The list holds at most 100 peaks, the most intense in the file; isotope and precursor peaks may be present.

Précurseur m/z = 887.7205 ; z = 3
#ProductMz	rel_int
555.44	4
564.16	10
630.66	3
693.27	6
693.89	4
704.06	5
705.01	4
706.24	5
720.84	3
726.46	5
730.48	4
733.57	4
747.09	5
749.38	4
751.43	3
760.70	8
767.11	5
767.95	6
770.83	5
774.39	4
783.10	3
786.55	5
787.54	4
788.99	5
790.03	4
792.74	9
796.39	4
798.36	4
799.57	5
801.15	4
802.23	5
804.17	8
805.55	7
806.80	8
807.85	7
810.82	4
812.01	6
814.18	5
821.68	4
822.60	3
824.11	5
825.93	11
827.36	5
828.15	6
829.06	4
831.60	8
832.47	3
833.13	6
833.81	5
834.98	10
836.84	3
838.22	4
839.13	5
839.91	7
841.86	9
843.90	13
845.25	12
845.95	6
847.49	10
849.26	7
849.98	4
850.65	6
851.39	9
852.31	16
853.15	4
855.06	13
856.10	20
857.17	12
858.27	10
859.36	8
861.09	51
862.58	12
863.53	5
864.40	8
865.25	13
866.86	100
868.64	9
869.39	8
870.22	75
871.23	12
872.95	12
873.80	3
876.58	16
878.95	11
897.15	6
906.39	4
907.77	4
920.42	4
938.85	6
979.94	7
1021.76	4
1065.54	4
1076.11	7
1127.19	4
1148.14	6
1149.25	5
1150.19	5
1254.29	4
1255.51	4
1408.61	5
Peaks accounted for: [(862.58, "y9"), (841.86, "y17(2+)"), (851.39, "b5"), (564.16, "a3 or b7(2+)"), (863.53, "y9 13C")]
Interpretation: (tmt)-M(diox)QAQMQM(ox)QMQGGDGDGGALGHHV [15%] / (tmt)-M(diox)QAQMQMQM(ox)QGGDGDGGALGHHV [10%]
Observed mass: 2660.140 Da

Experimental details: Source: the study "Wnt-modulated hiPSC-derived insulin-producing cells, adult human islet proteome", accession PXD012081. The biological material was derived from Homo sapiens. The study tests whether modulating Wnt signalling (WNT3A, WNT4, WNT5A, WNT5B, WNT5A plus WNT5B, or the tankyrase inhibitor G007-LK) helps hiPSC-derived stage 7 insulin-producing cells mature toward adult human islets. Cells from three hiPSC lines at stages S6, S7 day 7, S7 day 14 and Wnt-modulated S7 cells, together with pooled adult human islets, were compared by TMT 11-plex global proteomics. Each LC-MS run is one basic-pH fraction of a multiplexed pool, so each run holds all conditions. Recorded for this sample: run type: fraction series; material: hiPSC-derived pancreatic endocrine cells and adult pancreatic islets (mixed in TMT pool); extract: basic pH reversed-phase peptide fraction. Proteolytic enzyme: trypsin. The instrument in this experiment was Orbitrap Fusion; ions were fragmented by CID. Fragment m/z values are accurate only to about 0.5.